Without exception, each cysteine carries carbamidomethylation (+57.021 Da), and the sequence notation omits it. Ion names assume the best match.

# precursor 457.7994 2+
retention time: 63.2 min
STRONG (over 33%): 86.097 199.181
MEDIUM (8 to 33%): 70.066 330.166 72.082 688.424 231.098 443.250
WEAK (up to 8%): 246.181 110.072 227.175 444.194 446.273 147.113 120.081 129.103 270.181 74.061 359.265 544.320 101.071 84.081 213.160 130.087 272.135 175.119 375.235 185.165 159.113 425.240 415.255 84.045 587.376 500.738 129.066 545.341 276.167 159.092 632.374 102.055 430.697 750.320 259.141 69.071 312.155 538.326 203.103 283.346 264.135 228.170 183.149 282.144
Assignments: 147.11 y1 +K, 246.18 y2 +V, 359.27 y3 +I, 587.38 y5 +EV, 688.42 y6 +T, 227.18 b2 +LI, 129.10 y1-H2O, 130.09 y1-NH3, 228.17 y2-H2O, 538.33 b5-H2O, 199.18 a2, 185.17 int VI-CO, 203.10 int TE-CO, 213.16 int VI, 231.10 int TE, 312.16 int TEV-H2O, 330.17 int TEV, 443.25 int ITEV, 72.08 imm V, 74.06 imm T, 84.05 imm E-H2O, 84.08 imm K-NH3, 86.10 imm L/I, 102.06 imm E
Candidates:
1. LITEVIVK, almost certain
Formula: C43H79N9O12
Error: -0.6 ppm
Matched intensity: 75%
Cleavages seen: 5 of 7
Protein match: Myoglobin (mb, A0A8C4ER11)
Taxon: Dicentrarchus labrax
Precursor neutral mass: 913.584 Da
Order not shown by the fragments: E4-V5
Likely also present: GAPTTPLTSVAVTR (3+), giving 129.07 b2, 175.12 y1, 276.17 y2, 375.24 y3, 446.27 y4, 545.34 y5, 632.37 y6

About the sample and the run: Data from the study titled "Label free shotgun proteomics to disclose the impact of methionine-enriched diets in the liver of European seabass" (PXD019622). organism=Dicentrarchus labrax. Recorded for this sample: material: liver; time: 85 days of feeding. Enzyme used for proteolysis: trypsin. The instrument in this experiment was Q Exactive.